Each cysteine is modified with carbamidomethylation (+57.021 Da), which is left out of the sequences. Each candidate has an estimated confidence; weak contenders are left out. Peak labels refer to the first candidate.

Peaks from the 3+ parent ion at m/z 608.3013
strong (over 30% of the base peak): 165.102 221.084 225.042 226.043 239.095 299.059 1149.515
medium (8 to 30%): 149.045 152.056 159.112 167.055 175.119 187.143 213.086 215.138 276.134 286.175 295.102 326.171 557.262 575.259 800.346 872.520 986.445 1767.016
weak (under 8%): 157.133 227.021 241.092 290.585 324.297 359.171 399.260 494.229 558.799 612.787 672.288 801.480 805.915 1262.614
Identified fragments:
  175.12 y1
  557.26 y4
  672.29 y5
  800.35 y6
  986.45 y8
  1149.52 y9
  575.26 y9++
  276.13 b2
  359.17 b3-H2O
Putative IDs:
1. FQTIAIYSVQDHNMR	high, 99%
Share of listed intensity explained: 19%
Bonds covered: 7 of 14
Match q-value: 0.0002
Species: Caenorhabditis elegans
Neutral mass: 1821.882 Da
Order not shown by the fragments: F1-Q2, T3-I6, S8-V9, H12-M14

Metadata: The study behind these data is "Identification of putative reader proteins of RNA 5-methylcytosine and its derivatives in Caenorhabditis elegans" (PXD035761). Biological source: Caenorhabditis elegans. Sample details: material: whole worm lysate, RNA bait pulldown; time: gravid adult; medium: NGM plates with E. coli HB101. Cleaved with trypsin. The instrument was Q Exactive. Multiply charged fragments may be listed at their singly charged m/z, since the data were charge-deconvoluted.